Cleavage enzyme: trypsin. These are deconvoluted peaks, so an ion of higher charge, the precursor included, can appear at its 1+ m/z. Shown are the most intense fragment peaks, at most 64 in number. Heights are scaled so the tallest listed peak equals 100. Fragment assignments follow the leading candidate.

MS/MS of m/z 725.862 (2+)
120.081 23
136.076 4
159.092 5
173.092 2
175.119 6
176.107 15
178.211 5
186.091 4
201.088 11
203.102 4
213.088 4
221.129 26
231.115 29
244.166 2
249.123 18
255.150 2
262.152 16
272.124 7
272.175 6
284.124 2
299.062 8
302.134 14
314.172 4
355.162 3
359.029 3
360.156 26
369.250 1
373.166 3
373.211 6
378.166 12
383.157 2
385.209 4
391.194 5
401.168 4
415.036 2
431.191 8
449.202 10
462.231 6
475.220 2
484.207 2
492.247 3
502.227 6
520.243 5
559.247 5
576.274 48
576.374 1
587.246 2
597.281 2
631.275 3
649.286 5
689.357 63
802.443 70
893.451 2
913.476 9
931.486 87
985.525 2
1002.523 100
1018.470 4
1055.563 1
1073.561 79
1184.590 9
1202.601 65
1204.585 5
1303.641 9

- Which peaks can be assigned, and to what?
  175.119 = y1, 262.152 = y2, 391.194 = y3, 462.231 = y4, 576.274 = y5, 689.357 = y6, 802.443 = y7, 931.486 = y8, 1002.523 = y9, 1073.561 = y10, 1202.601 = y11, 1303.641 = y12, 249.123 = b2, 378.166 = b3, 449.202 = b4, 520.243 = b5, 649.286 = b6, 559.247 = y5-NH3, 913.476 = y8-H2O, 1184.590 = y11-H2O, 231.115 = b2-H2O, 360.156 = b3-H2O, 431.191 = b4-H2O, 502.227 = b5-H2O, 631.275 = b6-H2O, 221.129 = a2, 492.247 = a5, 173.092 = internal-EA-CO, 201.088 = internal-EA, 272.124 = internal-EAA, 284.124 = internal-TEA-H2O, 302.134 = internal-TEA, 314.172 = internal-AEL, 385.209 = internal-AAEL, 401.168 = internal-EAAE, 120.081 = imm F

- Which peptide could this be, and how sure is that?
    FTEAAELINAESR, 0.99

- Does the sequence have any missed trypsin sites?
  None present.

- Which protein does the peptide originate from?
  SFRICE_003120 (SFRICE_003120, A0A2H1V3M8, Spodoptera frugiperda), residues 547 to 559; the same sequence is also encoded elsewhere (other genes: 2).

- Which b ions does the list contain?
  b2, b3, b4, b5 and b6.